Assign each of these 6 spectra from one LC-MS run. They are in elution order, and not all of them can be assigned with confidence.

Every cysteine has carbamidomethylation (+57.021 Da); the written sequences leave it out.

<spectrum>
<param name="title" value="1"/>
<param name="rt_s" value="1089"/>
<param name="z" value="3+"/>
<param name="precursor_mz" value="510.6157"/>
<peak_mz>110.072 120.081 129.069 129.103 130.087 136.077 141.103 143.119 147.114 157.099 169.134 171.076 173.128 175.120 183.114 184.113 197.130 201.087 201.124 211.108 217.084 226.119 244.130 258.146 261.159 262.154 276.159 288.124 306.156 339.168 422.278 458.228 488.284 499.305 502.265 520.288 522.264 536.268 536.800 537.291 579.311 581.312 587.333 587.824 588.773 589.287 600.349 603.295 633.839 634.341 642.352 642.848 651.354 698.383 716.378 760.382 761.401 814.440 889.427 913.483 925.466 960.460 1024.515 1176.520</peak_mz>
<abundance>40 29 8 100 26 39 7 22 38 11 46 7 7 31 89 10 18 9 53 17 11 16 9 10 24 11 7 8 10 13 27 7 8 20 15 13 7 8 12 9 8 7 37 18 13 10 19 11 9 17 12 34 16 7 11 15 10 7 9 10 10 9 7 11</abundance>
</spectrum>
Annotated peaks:
147.114 → y1 +K
261.159 → y2 +N
422.278 → y7^2+
536.800 → y9^2+ +ND
587.333 → y10^2+ +T
651.354 → y11^2+ +Q
458.228 → b4
536.268 → b9^2+
129.103 → y1-H2O
130.087 → y1-NH3
244.130 → y2-NH3
642.352 → y11-H2O^2+
642.848 → y11-NH3^2+
211.108 → b2-H2O
339.168 → b3-H2O
925.466 → b8-NH3
201.124 → a2
Candidates, best first:
1. EVQTNDLK[+14.0157]EVVNK (prob. 0.60)
2. EVQTNDLKE[+14.0157]VVNK (prob. 0.20)
3. EVQTND[+14.0157]LKEVVNK (prob. 0.05)

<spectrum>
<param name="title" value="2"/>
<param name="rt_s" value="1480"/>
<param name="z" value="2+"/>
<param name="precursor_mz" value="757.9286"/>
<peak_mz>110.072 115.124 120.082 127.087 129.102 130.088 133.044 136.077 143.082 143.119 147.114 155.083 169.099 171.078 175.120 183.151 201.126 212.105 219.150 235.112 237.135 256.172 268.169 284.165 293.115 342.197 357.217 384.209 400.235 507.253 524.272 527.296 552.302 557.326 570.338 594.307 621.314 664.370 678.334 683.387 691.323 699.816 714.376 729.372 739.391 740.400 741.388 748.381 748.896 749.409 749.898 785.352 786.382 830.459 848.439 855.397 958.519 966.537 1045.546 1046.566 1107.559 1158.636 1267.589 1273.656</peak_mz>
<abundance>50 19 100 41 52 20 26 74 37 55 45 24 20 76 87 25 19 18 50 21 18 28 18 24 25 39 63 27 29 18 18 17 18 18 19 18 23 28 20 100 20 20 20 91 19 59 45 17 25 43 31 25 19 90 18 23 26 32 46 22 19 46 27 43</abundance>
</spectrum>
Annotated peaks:
175.120 → y1 +R
830.459 → y7
958.519 → y8 +Q
1045.546 → y9 +S
1158.636 → y10 +L
1273.656 → y11 +D
357.217 → b3 +K[+14.0157]VD
557.326 → b5 +LS
115.124 → a1
749.409 → parent-NH3^2+
133.044 → imm. C(cam)
Candidates, best first:
1. K[+14.0157]VDLSQPLIATCR (prob. 0.85)
PTMs: methylation on K1
Calculated monoisotopic mass: 1513.8286 Da
Precursor mass error: +9.2 ppm
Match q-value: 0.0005

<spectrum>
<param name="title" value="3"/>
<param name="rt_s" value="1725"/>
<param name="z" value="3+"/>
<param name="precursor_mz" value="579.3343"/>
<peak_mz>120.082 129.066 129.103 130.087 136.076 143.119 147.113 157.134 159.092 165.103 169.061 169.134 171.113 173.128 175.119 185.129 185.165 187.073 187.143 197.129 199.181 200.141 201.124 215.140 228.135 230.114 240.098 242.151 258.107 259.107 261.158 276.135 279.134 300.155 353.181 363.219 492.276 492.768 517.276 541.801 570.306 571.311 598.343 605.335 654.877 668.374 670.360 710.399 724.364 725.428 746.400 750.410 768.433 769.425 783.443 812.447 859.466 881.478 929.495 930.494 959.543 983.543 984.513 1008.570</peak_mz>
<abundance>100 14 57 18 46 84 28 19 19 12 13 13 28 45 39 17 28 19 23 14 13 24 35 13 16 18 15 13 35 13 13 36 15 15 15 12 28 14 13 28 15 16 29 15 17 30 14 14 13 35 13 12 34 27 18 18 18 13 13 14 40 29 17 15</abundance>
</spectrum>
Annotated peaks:
147.113 → y1 +K
261.158 → y2 +N
983.543 → y9
492.276 → y9^2+
541.801 → y10^2+ +V
598.343 → y11^2+ +L
654.877 → y12^2+ +L
783.443 → y14^2+ +EQ
171.113 → b2 +GL
300.155 → b3 +E
129.103 → y1-H2O
130.087 → y1-NH3
710.399 → y13-NH3^2+
143.119 → a2
Candidates, best first:
1. GLEQLLVGGSHLK[+14.0157]ENK (prob. 0.45)
2. GLEQLLVGGSHLKE[+14.0157]NK (prob. 0.15)

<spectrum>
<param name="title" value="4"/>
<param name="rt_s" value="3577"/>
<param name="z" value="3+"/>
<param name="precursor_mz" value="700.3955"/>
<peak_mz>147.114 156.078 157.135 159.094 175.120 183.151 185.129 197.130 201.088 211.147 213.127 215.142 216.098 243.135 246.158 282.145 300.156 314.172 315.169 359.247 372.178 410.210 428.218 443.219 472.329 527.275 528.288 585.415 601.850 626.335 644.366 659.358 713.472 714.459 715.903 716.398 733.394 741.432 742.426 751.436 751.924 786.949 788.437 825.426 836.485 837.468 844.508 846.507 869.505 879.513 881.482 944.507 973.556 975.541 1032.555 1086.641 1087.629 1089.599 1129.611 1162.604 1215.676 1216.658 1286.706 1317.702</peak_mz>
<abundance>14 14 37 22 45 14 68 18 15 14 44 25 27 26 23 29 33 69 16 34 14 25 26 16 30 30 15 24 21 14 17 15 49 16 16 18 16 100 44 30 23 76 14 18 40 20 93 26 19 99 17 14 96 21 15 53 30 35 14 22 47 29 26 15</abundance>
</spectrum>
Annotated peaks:
175.120 → y1 +R
644.366 → y6
741.432 → y7 +P
869.505 → y8 +K
1089.599 → y10 +GY
601.850 → y11^2+ +L
1317.702 → y12 +D
659.358 → y12^2+
715.903 → y13^2+ +L
751.436 → y14^2+ +A
786.949 → y15^2+ +A
836.485 → y16^2+ +V
213.127 → b2 +[+27.9949]-IA
300.156 → b3 +S
428.218 → b4 +Q
527.275 → b5 +V
314.172 → y6-NH3^2+
742.426 → y14-H2O^2+
282.145 → b3-H2O
410.210 → b4-H2O
185.129 → a2
201.088 → int. EA
216.098 → int. SQ
315.169 → int. SQV
716.398 → y13^2+ iso1
Candidates, best first:
1. [+27.9949]-IASQVAALDLGYKPGVEAIR (prob. 0.85)
2. IAS[+27.9949]QVAALDLGYKPGVEAIR (prob. 0.05)
PTMs: formylation on the N-terminus
Calculated monoisotopic mass: 2098.1423 Da
Precursor mass error: +10.7 ppm

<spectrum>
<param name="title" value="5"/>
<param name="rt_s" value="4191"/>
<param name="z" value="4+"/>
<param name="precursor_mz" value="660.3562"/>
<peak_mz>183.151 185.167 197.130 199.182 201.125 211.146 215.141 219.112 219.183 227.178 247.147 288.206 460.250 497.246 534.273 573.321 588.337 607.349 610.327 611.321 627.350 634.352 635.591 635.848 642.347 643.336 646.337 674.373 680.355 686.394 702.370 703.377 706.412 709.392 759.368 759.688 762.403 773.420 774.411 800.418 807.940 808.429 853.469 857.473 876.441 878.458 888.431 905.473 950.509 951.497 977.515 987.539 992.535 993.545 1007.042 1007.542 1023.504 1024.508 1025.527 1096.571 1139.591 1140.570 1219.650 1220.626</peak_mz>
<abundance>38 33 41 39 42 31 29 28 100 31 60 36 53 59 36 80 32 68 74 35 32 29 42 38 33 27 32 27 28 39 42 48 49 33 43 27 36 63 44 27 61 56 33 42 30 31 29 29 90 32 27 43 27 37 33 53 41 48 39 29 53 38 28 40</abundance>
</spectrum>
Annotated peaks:
573.321 → y5
686.394 → y6 +I
1025.527 → y9 +AMH
807.940 → y15^2+
857.473 → y16^2+ +V
950.509 → y18^2+ +GE
1007.042 → y19^2+ +L
611.321 → y23^4+
635.591 → y24^4+ +P
197.130 → b2 +VP
1007.542 → y19^2+ iso1
Candidates, best first:
1. VPSENVLGEVGSGFK[+14.0157]VAMHILNNGR (prob. 0.35)

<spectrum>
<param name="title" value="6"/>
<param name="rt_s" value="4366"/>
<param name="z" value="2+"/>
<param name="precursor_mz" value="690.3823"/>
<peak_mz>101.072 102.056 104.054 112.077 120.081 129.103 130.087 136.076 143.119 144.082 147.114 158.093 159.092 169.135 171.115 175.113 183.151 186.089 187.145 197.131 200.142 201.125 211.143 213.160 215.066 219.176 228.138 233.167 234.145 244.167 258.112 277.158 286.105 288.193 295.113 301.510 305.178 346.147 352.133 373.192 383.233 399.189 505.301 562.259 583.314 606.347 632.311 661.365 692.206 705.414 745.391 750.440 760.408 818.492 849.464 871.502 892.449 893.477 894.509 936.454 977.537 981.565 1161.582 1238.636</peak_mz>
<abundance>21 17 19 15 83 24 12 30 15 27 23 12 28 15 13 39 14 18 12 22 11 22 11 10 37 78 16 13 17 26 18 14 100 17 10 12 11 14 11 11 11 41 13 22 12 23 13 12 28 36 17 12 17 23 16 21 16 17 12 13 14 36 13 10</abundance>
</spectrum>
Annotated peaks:
147.114 → y1 +K
234.145 → y2 +S
305.178 → y3 +A
505.301 → y5 +SL
606.347 → y6 +T
705.414 → y7 +V
818.492 → y8 +L
981.565 → y9 +Y
215.066 → b2 +[+27.9949]-DA
286.105 → b3 +A
399.189 → b4 +I
562.259 → b5 +Y
129.103 → y1-H2O
130.087 → y1-NH3
258.112 → a3
136.076 → imm. Y
Candidates, best first:
1. [+27.9949]-DAAIYLVTSLASK (prob. 0.90)
PTMs: formylation on the N-terminus
Calculated monoisotopic mass: 1378.7344 Da
Precursor mass error: +11.3 ppm
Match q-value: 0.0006

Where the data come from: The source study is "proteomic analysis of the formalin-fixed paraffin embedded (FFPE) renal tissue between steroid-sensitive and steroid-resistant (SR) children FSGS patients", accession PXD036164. The sample was sourced from Homo sapiens. Enzymatic digestion was performed using trypsin. Fragment spectra were generated by HCD and measured on Q Exactive HF.